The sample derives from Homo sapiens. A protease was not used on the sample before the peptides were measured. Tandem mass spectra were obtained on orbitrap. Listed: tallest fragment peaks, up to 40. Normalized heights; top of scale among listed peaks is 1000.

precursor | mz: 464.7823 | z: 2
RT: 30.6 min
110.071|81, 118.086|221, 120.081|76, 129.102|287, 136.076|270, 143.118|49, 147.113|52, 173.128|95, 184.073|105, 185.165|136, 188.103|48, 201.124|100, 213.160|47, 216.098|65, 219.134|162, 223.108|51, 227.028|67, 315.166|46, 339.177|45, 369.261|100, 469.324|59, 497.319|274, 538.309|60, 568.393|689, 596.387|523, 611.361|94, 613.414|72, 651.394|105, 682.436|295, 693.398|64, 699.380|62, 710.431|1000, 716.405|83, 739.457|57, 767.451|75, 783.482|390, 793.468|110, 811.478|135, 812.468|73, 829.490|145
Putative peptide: VLRAGVNTV [98%]
Modifications: none
Chemical formula: C40H73N13O12
Calculated monoisotopic mass: 927.5502 Da
Source protein: Large ribosomal subunit protein eL8 (RPL7A, P62424)
Residues: 135-143
Organism: Homo sapiens
Neutral mass: 927.550 Da
Matched peaks: {"y1 +V": 118.086, "y2 +T": 219.134, "y7": 716.405, "y8 +L": 829.490, "b2 +VL": 213.160, "b3 +R": 369.261, "b5 +AG": 497.319, "b6 +V": 596.387, "b7 +N": 710.431, "b8 +T": 811.478, "y2-H2O": 201.124, "y3-H2O": 315.166, "y7-NH3": 699.380, "y8-NH3": 812.468, "b7-NH3": 693.398, "b8-H2O": 793.468, "a2": 185.165, "a5": 469.324, "a6": 568.393, "a7": 682.436, "a8": 783.482, "NT-CO internal": 188.103, "NT internal": 216.098}